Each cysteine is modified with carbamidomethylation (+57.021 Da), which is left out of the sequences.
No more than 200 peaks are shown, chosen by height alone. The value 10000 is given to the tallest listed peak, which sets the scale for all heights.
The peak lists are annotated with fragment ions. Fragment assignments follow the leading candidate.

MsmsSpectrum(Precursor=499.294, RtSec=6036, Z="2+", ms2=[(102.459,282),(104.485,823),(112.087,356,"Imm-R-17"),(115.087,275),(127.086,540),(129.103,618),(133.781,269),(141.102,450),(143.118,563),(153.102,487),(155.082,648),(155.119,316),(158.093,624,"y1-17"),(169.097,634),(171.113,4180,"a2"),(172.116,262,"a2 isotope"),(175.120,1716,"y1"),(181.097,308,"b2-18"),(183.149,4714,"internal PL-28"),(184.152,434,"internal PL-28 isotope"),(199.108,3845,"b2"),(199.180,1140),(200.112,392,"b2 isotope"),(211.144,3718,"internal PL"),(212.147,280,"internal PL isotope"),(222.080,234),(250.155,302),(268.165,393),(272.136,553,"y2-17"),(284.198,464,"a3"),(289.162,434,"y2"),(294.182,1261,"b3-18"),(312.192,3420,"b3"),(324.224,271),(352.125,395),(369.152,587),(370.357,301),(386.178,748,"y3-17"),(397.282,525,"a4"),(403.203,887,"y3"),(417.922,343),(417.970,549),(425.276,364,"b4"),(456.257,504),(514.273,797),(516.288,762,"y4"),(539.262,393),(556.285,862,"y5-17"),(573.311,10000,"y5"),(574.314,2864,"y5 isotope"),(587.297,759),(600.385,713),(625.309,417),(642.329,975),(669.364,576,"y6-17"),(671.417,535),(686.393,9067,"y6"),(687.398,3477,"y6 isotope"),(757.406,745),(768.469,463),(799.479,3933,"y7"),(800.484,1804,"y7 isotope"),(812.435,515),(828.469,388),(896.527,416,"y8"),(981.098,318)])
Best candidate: TPLIGINNR, probability 99%
Chemical formula: C43H76N14O13
Calculated monoisotopic mass: 996.5716 Da
Backbone bonds with an ion: 8 of 8
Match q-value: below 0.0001
From protein: Indole-3-glycerol phosphate synthase (trpC, Q7WEK6)
Precursor neutral mass: 996.573 Da

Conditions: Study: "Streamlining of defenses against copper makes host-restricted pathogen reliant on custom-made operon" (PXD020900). organism=Bordetella bronchiseptica. Experimental condition: material: cells; medium: Stainer-Scholte medium. Cleavage enzyme: trypsin. For these measurements the instrument was Q Exactive.